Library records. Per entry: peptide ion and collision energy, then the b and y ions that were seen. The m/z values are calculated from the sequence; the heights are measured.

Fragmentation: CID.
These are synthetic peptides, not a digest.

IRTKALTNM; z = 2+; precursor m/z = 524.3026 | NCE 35
150.058 [1] [y1]
250.171 [1] [b4^2]
264.101 [33] [y2]
270.192 [14] [b2]
339.186 [17] [y6^2]
342.232 [11] [b6^2]
365.149 [24] [y3]
371.240 [13] [b3]
389.710 [3] [y7^2]
392.756 [25] [b7^2]
449.777 [97] [b8^2]
467.761 [25] [y8^2]
478.233 [88] [y4]
499.335 [32] [b4]
549.270 [4] [y5]
570.372 [45] [b5]
677.365 [3] [y6]
683.456 [100] [b6]
778.413 [15] [y7]
784.504 [51] [b7]
898.547 [9] [b8]
934.514 [3] [y8]

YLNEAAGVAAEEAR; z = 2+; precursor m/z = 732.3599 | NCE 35
246.156 [4] [y2]
277.155 [3] [b2]
373.196 [1] [y7^2]
375.199 [7] [y3]
391.198 [5] [b3]
401.706 [1] [y8^2]
437.225 [1] [y9^2]
472.743 [1] [y10^2]
504.241 [19] [y4]
520.240 [7] [b4]
537.265 [1] [y11^2]
575.278 [36] [y5]
591.277 [14] [b5]
594.286 [5] [y12^2]
646.315 [96] [y6]
650.828 [1] [y13^2]
662.314 [21] [b6]
719.336 [5] [b7]
745.384 [17] [y7]
802.405 [100] [y8]
818.404 [26] [b8]
873.442 [66] [y9]
889.441 [16] [b9]
944.480 [33] [y10]
960.479 [8] [b10]
1073.522 [9] [y11]
1089.521 [5] [b11]
1187.565 [15] [y12]
1218.564 [4] [b12]
1289.601 [3] [b13]
1300.649 [1] [y13]

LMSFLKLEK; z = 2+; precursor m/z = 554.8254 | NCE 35
245.132 [11] [b2]
259.171 [1] [y4^2]
276.155 [8] [y2]
332.164 [7] [b3]
389.239 [10] [y3]
389.247 [10] [y6^2]
417.251 [1] [b7^2]
432.763 [47] [y7^2]
479.232 [3] [b4]
481.773 [1] [b8^2]
498.283 [30] [y8^2]
517.334 [15] [y4]
592.316 [4] [b5]
630.419 [15] [y5]
720.411 [3] [b6]
777.487 [17] [y6]
833.495 [8] [b7]
864.519 [100] [y7]
962.538 [19] [b8]
995.559 [6] [y8]

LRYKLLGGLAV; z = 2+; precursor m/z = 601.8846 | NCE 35
189.123 [2] [y2]
270.192 [8] [b2]
302.207 [1] [y3]
337.721 [2] [b5^2]
359.229 [2] [y4]
394.263 [3] [b6^2]
416.250 [6] [y5]
422.774 [8] [b7^2]
433.256 [6] [b3]
451.285 [19] [b8^2]
467.292 [1] [y9^2]
507.827 [31] [b9^2]
529.334 [68] [y6]
543.345 [100] [b10^2]
545.343 [12] [y10^2]
561.351 [16] [b4]
642.419 [2] [y7]
674.435 [18] [b5]
770.513 [2] [y8]
787.519 [33] [b6]
844.540 [9] [b7]
901.562 [12] [b8]
933.577 [5] [y9]
1014.646 [6] [b9]
1085.683 [2] [b10]
1089.678 [6] [y10]